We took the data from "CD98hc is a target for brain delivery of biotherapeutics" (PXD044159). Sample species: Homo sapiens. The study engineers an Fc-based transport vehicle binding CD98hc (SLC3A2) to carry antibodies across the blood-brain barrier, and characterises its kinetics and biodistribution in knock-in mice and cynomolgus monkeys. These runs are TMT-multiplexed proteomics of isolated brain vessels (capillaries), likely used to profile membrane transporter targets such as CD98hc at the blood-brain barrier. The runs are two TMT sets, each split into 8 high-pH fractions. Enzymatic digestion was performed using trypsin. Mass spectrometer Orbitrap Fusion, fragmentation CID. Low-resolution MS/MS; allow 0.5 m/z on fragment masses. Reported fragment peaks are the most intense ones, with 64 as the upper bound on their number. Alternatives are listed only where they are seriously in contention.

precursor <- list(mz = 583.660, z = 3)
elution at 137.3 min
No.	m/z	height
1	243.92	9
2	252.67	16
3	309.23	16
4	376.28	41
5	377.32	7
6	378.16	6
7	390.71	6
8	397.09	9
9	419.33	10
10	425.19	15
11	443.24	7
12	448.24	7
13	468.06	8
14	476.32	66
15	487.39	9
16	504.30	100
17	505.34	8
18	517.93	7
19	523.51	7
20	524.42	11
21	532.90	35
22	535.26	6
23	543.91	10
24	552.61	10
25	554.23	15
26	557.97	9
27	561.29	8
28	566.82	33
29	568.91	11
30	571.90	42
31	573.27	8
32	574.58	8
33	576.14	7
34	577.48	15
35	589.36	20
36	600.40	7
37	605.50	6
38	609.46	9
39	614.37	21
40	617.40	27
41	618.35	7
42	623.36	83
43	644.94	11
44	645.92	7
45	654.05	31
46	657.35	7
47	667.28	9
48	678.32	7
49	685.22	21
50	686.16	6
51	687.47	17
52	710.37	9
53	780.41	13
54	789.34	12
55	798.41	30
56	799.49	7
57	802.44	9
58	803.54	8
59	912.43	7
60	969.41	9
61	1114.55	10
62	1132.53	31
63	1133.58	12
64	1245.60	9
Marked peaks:
y1	376.28
y2	504.30
y2^2	252.67
y3	617.40
y3^2	309.23
y4	780.41
y5^2	419.33
y6^2	476.32
y7^2	532.90
y8^2	589.36
y9^2	654.05
y10^2	710.37
b4	443.24
b6	685.22
b7	798.41
b8	912.43
b9	969.41
b10	1132.53
b10^2	566.82
b11	1245.60
b11^2	623.36
b12^2	687.47
y3-NH3	600.40
y9-H2O^2	644.94
b4-H2O	425.19
b5-H2O	554.23
b6-H2O	667.28
b10-H2O	1114.55
b10-H2O^2	557.97
b11-H2O^2	614.37
b12-H2O^2	678.32
y1 M+1	377.32
y2 M+1	505.34
y3 M+1	618.35
b6 M+1	686.16
b7 M+1	799.49
b10 M+1	1133.58
Best match: EEALELINGYIQK[TMT6plex] (confidence 99%)
Elemental formula: C76[13C]4H130N17[15N]O25
Share of listed intensity explained: 75%
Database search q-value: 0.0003
From protein: Peptidyl-prolyl cis-trans isomerase NIMA-interacting 1 (PIN1, Q13526)
Position in protein: 83-95
Neutral mass: 1747.958 Da